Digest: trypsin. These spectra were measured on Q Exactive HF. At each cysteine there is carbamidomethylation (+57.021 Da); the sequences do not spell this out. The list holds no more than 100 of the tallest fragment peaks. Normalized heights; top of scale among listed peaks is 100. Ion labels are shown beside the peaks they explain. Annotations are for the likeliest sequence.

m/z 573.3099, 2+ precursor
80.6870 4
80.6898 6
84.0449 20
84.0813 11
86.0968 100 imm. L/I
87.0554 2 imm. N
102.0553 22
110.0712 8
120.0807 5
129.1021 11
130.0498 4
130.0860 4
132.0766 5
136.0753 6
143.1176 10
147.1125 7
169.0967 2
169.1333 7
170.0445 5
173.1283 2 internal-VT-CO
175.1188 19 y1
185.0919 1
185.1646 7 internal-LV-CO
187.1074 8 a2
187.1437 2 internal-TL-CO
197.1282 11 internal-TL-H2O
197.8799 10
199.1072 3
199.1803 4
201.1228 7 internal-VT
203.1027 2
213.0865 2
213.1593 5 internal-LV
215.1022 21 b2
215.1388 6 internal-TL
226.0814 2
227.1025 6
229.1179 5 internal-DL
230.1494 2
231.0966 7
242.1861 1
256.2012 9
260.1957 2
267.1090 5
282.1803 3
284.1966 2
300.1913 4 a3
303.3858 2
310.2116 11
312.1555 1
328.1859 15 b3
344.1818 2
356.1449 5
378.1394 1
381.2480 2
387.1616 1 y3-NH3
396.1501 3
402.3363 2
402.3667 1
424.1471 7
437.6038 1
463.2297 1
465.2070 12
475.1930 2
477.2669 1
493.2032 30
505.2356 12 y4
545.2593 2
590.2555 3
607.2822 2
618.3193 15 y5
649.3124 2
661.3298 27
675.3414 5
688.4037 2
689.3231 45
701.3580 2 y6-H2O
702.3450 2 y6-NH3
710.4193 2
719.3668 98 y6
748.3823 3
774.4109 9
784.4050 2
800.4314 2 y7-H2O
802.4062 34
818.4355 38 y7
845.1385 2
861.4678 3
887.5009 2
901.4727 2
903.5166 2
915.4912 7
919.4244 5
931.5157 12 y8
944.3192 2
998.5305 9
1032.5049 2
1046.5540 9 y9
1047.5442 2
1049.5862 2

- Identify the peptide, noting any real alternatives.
  - VDLVTLTNDR (99%)

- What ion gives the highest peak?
  m/z 86.0968 represents imm. L/I, namely the immonium ion of leucine or isoleucine.

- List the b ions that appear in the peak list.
  b2 and b3.

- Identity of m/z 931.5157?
  m/z 931.5157: y8, the last 8 residues (LVTLTNDR), charge 1+.